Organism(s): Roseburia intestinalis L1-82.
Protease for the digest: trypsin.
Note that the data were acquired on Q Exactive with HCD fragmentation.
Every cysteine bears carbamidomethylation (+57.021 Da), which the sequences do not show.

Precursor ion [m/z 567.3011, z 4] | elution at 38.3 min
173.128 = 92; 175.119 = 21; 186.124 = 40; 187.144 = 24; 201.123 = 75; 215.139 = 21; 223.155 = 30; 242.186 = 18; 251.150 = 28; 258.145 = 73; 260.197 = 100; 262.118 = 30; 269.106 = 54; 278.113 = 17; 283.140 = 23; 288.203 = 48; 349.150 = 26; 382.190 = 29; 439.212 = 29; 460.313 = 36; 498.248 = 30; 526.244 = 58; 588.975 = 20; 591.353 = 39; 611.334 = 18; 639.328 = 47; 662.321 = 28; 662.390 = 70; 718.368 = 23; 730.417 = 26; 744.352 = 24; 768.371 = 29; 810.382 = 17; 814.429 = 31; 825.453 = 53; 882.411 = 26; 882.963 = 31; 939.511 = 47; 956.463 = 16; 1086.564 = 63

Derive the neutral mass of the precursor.
Using (m/z − 1.00728) × 4, the mass is 2265.175 Da.

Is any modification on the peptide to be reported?
No, nothing to report.

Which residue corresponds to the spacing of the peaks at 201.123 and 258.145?
Spacing 57.022 -> glycine (G), residue mass 57.021.

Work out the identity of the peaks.
260.197 -> y2 | 187.144 -> y3(2+) | 460.313 -> y4 | 591.353 -> y5 | 662.390 -> y6 | 825.453 -> y7 | 1086.564 -> y9 | 814.429 -> y14(2+) | 882.963 -> y15(2+) | 588.975 -> y15(3+) | 718.368 -> y19(3+) | 201.123 -> b2 | 258.145 -> b3 | 639.328 -> b6 | 498.248 -> b9(2+) | 242.186 -> y2-H2O | 173.128 -> a2 | 611.334 -> a6 | 186.124 -> int. GK | 223.155 -> int. HI-CO | 251.150 -> int. HI | 262.118 -> int. FN | 269.106 -> int. MH | 278.113 -> int. NY | 349.150 -> int. NYA | 382.190 -> int. IMH | 439.212 -> int. GIMH

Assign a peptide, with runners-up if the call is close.
ISGIMHIENGKFNYAMSILK, 99%